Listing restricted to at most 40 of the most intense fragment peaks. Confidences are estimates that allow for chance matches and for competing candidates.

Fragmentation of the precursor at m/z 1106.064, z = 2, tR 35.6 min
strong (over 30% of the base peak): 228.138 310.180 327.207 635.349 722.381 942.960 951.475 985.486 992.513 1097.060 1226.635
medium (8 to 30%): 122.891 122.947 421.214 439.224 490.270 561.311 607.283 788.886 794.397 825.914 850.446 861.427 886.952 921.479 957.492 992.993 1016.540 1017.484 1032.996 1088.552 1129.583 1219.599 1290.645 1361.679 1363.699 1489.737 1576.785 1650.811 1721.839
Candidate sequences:
1) LNVYAGTEHPHAAQSPVEYK - 99%
Chemical formula: C99H147N27O31
Monoisotopic mass: 2210.0756 Da
Bond coverage: 14 of 19
Source protein: Large ribosomal subunit protein uL13 (rplM, A0A1D2KUI6)
Residues: 123-142
Residues whose order the peaks leave open: L1-N2, G6-E8, P16-V17, Y19-K20
Fragment matches: y2 = 310.180, y3 = 439.224, y5 = 635.349, y6 = 722.381, y7 = 850.446, y8 = 921.479, y9 = 992.513, y10 = 1129.583, y11 = 1226.635, y12 = 1363.699, y15 = 1650.811, y15++ = 825.914, y16 = 1721.839, y16++ = 861.427, y17++ = 942.960, b2 = 228.138, b3 = 327.207, b4 = 490.270, b5 = 561.311, b9 = 985.486, b11 = 1219.599, b12 = 1290.645, b13 = 1361.679, b14 = 1489.737, b15 = 1576.785, b15++ = 788.886, b17++ = 886.952, b18++ = 951.475, y3-H2O = 421.214, a9 = 957.492, precursor-H2O++ = 1097.060

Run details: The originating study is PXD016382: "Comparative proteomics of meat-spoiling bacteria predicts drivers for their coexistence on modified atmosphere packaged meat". Proteolytic enzyme: trypsin. The mass spectrometer used was Q Exactive HF-X, with HCD as the fragmentation method.